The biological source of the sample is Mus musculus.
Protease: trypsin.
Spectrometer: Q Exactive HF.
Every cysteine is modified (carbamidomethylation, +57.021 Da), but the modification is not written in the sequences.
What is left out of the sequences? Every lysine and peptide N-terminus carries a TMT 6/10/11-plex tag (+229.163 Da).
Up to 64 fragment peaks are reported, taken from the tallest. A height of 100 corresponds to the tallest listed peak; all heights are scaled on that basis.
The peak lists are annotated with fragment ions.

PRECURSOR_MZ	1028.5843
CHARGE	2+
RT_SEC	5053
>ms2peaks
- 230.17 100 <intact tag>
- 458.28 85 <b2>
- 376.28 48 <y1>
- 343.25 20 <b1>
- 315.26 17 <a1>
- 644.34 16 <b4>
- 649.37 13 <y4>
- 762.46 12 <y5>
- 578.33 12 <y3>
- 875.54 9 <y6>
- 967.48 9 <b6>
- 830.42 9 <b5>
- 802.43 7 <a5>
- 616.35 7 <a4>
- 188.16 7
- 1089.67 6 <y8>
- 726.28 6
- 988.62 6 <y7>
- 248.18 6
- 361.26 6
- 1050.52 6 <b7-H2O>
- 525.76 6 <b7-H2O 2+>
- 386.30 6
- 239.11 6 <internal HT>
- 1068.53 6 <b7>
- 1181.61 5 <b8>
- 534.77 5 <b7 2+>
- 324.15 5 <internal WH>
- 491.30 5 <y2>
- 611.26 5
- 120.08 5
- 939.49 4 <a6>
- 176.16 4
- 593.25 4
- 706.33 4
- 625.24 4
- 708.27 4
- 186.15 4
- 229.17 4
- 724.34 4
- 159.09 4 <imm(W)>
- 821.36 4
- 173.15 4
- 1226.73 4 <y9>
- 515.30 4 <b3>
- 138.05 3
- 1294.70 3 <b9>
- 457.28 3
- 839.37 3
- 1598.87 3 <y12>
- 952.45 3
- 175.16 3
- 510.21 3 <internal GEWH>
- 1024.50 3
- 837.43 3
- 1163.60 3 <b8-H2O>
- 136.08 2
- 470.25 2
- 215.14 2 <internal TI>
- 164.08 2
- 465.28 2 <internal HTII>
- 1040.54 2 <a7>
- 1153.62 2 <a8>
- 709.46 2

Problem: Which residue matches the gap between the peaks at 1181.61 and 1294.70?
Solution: The spacing of 113.09 matches leucine or isoleucine (L/I), whose residue mass is 113.08.

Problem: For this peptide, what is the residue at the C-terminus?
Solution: The residue is lysine (K).

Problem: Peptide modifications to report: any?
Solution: Yes, the peptide bears deamidation on N2.

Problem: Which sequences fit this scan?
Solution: IN[Deamidated]GEWHTIILASDK
Estimated probability: 0.90